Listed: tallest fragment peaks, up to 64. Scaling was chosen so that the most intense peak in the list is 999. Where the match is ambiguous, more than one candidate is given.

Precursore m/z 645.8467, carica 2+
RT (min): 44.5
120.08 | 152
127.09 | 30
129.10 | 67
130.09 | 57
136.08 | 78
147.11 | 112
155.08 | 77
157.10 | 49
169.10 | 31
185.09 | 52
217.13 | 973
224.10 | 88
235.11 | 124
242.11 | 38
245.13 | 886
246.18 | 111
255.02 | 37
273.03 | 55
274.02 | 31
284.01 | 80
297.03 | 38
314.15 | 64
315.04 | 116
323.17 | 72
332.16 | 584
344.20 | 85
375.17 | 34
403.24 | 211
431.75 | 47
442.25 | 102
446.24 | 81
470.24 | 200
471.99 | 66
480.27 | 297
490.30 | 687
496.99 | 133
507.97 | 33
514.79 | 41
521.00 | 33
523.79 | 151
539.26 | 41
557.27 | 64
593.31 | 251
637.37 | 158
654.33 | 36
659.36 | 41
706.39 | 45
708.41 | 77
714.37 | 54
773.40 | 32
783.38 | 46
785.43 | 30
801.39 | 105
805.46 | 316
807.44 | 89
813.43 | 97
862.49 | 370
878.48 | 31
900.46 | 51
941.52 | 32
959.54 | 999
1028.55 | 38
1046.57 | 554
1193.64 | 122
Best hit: PFSPGPAFPFVK
Certainty: firm
Modified residues: none; Calculated mass: 1289.6808 Da; Precursor error: -1.5 ppm; Cleavages seen: 10 of 11; Protein: Cytosolic 5'-nucleotidase 1A (NT5C1A, Q9BXI3); Residues: 90-101; Precursor neutral mass: 1289.679 Da
Fragment annotation:
y1 147.11
y2 246.18
y4 490.30
y5 637.37
y6 708.41
y7 805.46
y7++ 403.24
y8 862.49
y8++ 431.75
y9 959.54
y9++ 480.27
y10 1046.57
y10++ 523.79
y11 1193.64
b2 245.13
b3 332.16
b7 654.33
b8 801.39
y1-H2O 129.10
y1-NH3 130.09
y10-H2O 1028.55
y10-H2O++ 514.79
b3-H2O 314.15
b8-H2O 783.38
a2 217.13
a8 773.40
internal PG-CO 127.09
internal PG 155.08
internal SP-CO 157.10
internal PA 169.10
internal SP 185.09
internal SPG-H2O 224.10
internal FS 235.11
internal SPG 242.11
internal PGPA 323.17
internal PFV 344.20
internal PGPAF 470.24
internal PAFPFV 659.36
imm. F 120.08

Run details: Material from Homo sapiens was analysed. The fragmentation method was HCD.